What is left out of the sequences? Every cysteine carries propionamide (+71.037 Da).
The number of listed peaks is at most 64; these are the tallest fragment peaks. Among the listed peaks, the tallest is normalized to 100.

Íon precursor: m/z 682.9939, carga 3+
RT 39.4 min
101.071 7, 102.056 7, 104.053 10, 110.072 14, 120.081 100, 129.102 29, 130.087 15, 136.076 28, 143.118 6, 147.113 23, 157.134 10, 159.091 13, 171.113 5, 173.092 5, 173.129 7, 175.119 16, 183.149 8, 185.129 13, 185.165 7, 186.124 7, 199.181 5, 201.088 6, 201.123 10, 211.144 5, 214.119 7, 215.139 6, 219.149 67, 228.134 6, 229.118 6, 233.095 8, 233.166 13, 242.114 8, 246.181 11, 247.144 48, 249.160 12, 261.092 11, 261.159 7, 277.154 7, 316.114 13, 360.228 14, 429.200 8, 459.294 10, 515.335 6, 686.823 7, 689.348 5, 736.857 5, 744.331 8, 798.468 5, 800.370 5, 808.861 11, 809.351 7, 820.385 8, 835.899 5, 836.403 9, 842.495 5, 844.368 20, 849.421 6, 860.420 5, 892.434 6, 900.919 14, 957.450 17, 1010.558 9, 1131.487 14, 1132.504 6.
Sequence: VFLAEDLQCHMDDVNVK, high
Mods: only the fixed ones; Formula: C88H139N23O29S2; Monoisotopic mass: 2045.9550 Da; Error: +2.4 ppm; Intensity explained: 70%; Backbone bonds with an ion: 13 of 16; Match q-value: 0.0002; Residues whose order the peaks leave open: V1-F2, L7-Q8
Peak assignments: 101.071: Imm-Q | 102.056: Imm-E | 104.053: Imm-M | 110.072: Imm-H | 120.081: Imm-F | 129.102: y1-H2O | 130.087: y1-NH3 | 147.113: y1 | 157.134: internal LA-CO | 173.092: internal AE-CO | 185.129: internal LA | 186.124: internal VN-CO | 201.088: internal AE | 201.123: internal DL-CO | 214.119: internal VN | 219.149: a2 | 229.118: internal DL | 233.166: internal FL-CO | 246.181: y2 | 247.144: b2 | 261.159: internal FL | 316.114: internal AED | 360.228: b3 | 429.200: internal LAED | 459.294: y4 | 686.823: y11^2 | 689.348: y6 | 744.331: y12^2 | 808.861: y13^2 | 820.385: y7 | 844.368: b14^2 | 900.919: y15^2 | 957.450: y8 | 1131.487: y9

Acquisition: The protease used was trypsin. The mass spectrometer used for acquisition was Q Exactive.